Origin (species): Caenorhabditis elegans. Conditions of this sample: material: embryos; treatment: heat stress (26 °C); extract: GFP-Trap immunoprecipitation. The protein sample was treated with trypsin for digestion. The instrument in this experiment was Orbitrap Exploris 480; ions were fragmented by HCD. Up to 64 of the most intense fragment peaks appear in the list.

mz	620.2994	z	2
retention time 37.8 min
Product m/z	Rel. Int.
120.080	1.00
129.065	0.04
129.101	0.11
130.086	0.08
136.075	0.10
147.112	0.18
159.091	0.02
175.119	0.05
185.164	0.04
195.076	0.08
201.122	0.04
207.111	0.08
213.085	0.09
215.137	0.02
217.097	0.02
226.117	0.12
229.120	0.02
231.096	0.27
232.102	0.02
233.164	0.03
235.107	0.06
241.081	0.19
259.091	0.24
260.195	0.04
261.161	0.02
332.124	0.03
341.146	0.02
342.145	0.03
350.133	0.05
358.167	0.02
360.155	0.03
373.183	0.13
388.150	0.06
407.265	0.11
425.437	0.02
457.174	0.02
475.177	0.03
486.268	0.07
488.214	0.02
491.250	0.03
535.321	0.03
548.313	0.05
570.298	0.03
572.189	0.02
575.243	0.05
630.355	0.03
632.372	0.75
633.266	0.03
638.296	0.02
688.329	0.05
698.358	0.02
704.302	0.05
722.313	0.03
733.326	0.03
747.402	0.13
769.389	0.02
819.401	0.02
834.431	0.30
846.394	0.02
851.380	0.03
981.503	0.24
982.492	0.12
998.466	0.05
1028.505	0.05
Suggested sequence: EEFSDPQFIK
Certainty: high
Modifications: none
Calculated monoisotopic mass: 1238.5819 Da
Share of listed intensity explained: 77%
Protein's organism: Caenorhabditis elegans
Neutral mass: 1238.584 Da
Order taken from the database: none
Marked peaks: y1 +K = 147.112, y2 +I = 260.195, y3 +F = 407.265, y4 +Q = 535.321, y5 +P = 632.372, y6 +D = 747.402, y7 +S = 834.431, y8 +F = 981.503, y8^2 = 491.250, b2 +EE = 259.091, y1-H2O = 129.101, y1-NH3 = 130.086, b2-H2O = 241.081, b3-H2O = 388.150, b4-H2O = 475.177, a2 = 231.096, int. FS-CO = 207.111, int. DP = 213.085, int. FS-H2O = 217.097, int. PQ = 226.117, int. FS = 235.107, int. FSD-H2O = 332.124, int. DPQ = 341.146, int. FSD = 350.133, int. PQF = 373.183, int. PQFI = 486.268, int. DPQF = 488.214, immonium F = 120.080